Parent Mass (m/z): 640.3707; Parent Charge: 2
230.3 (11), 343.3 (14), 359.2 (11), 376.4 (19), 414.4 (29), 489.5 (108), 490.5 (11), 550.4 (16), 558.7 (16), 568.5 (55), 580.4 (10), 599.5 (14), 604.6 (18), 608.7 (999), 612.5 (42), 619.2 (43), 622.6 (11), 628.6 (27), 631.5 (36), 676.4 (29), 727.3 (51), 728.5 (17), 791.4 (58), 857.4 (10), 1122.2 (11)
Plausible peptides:
- (tmt)-EGM(ox)IDIK(tmt)	fairly confident, 85%
PTMs: a TMT 6/10/11-plex tag on the N-terminus, oxidation on M3 and a TMT 6/10/11-plex tag on K7
Chemical formula: C50[13C]8H100N10[15N]2O17S
Monoisotopic mass: 1278.7259 Da
Matched intensity: 16%
Cleavages seen: 3 of 6
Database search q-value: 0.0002
Protein match: Ras-related protein Rab-6B (RAB6B, Q9NRW1)
Residues the ladder does not order: E1-I4
Peaks accounted for: 376.4 -> y1; 489.5 -> y2; 676.4 -> b4; 791.4 -> b5; 631.5 -> precursor-H2O^2; 490.5 -> y2 13C

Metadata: Organism: Homo sapiens. Recorded for this sample: run type: fraction series; material: hiPSC-derived pancreatic endocrine cells and adult pancreatic islets (mixed in TMT pool); extract: basic pH reversed-phase peptide fraction. Proteins were subjected to digestion with trypsin. The peptide ions were fragmented by CID; the mass spectrometer was Orbitrap Fusion. The fragment scans are low resolution (about ±0.5 m/z).